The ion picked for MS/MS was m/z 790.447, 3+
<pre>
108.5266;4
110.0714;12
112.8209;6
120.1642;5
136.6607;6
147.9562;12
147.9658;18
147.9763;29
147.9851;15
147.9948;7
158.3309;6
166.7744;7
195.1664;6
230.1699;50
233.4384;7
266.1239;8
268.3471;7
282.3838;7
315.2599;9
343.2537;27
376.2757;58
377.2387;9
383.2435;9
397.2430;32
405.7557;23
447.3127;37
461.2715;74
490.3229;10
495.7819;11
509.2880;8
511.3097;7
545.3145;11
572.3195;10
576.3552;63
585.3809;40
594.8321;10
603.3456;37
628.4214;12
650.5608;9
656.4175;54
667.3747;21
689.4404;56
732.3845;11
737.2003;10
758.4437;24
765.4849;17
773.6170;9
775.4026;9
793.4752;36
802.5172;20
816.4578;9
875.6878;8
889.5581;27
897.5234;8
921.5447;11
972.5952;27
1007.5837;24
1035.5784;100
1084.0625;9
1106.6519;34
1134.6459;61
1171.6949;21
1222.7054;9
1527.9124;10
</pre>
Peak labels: 110.0714: Imm-H | 230.1699: intact tag | 266.1239: HQ internal | 315.2599: a1 | 343.2537: b1 | 376.2757: y1 | 397.2430: b5++ | 447.3127: y2 | 461.2715: b6++ | 509.2880: b7-H2O++ | 576.3552: y3 | 585.3809: b3 | 594.8321: b9-NH3++ | 603.3456: b9++ | 628.4214: a4 | 656.4175: b4 | 667.3747: b10++ | 689.4404: y4 | 732.3845: b11-NH3++ | 765.4849: a5 | 775.4026: b12-H2O++ | 793.4752: b5 | 802.5172: y5 | 889.5581: y6 | 972.5952: y7-CH4SO | 1007.5837: a7 | 1035.5784: b7 | 1106.6519: a8 | 1134.6459: b8 | 1171.6949: y9-CH4SO
Best candidate: (+229.16)-ILEAHQNVAQM(+15.99)SLIEAK(+229.16)
Probability correct: 99%
Modifications: a TMT 6/10/11-plex tag on the N-terminus, oxidation on M11 and a TMT 6/10/11-plex tag on K17
Cleavages seen: 15 of 16
From protein: FERM domain containing kindlin 2 (FERMT2, A0A8P0PGP5)
Observed mass: 2368.319 Da

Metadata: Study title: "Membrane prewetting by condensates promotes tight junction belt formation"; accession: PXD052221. Source species: Canis lupus familiaris. Sample conditions: strain: MDCK-II. Proteolysis was carried out with trypsin. Acquired on Orbitrap Fusion Lumos.